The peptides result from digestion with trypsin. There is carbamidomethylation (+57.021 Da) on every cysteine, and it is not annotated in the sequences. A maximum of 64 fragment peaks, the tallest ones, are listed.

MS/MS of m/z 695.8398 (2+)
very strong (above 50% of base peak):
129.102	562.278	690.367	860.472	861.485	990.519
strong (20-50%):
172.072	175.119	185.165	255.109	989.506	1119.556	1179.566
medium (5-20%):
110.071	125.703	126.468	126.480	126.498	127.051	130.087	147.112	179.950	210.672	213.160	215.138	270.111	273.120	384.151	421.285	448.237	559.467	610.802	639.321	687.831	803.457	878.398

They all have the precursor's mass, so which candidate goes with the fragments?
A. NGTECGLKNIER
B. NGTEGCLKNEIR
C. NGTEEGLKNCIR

The peptide is NGTEEGLKNCIR (C). Compare the matched b and y ions: 4 for A, 4 for B and 9 for C.

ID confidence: almost certain
Identified fragments:
562.28 y4+
860.47 y7+
690.37 y5+
175.12 y1+
255.11 b3-H2O+
989.51 y8+
172.07 b2+
273.12 b3+
803.46 y6+
448.24 y3+
384.15 b4-H2O+